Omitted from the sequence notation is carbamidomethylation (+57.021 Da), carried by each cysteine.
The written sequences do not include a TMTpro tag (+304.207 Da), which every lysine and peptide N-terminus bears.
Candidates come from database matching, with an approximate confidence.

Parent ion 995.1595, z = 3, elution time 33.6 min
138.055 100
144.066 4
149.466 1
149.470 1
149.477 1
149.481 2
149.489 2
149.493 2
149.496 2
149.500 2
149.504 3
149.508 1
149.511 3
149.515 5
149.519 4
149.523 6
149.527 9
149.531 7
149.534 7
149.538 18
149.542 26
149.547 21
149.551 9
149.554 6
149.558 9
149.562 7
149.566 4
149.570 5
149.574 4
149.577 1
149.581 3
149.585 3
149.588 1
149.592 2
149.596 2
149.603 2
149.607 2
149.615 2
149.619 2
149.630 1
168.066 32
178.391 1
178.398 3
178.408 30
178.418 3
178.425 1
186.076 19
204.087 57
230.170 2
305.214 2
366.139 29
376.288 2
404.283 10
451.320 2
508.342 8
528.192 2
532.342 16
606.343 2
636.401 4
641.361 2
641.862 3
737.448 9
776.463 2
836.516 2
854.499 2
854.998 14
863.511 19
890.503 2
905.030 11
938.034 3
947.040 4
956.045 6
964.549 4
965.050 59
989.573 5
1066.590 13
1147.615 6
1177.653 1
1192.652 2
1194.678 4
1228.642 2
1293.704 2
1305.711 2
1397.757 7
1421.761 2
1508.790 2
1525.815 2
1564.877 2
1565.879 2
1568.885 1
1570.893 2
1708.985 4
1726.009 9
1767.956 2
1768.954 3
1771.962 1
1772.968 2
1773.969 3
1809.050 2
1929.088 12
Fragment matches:
138.055,oxonium HexNAc fragment
144.066,oxonium HexNAc fragment
168.066,oxonium HexNAc-2H2O
186.076,oxonium HexNAc-H2O
204.087,oxonium HexNAc
305.214,tag ion
366.139,oxonium HexHexNAc
376.288,a1
404.283,b1
451.320,y1
508.342,y2
528.192,oxonium Hex2HexNAc
532.342,b2
636.401,y3
737.448,y4
776.463,b4
836.516,y5
863.511,Y0^2
890.503,b5
965.050,Y1^2
989.573,b6
1066.590,Y2^2
1147.615,Y3^2
1177.653,y8-NH3
1194.678,y8
1228.642,Y4^2
1305.711,y9-NH3
1726.009,Y0
1929.088,Y1
Proposed sequence: VQPFN[Glycan:HexNAc3Hex4]VTQGK, probability 0.90
Chemical formula: C114[13C]14H209N19[15N]4O56
Mass error: +0.1 ppm
Matched intensity: 58%
Species: Homo sapiens
Residues the ladder does not order: P3-F4

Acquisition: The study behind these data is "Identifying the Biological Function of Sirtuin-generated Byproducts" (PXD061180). This sample is of Homo sapiens origin. Sample details: strain: HCT116; material: cell lysate; extract: soluble fraction after 48-58 °C heat gradient; multiplexed treatments: water control, O-acetyl-ADP-ribose, ADP-ribose, nicotinamide, NAD, AMP (1 mM each). Proteins were subjected to digestion with trypsin. Instrument used: Orbitrap Fusion Lumos. Fragmentation used: HCD.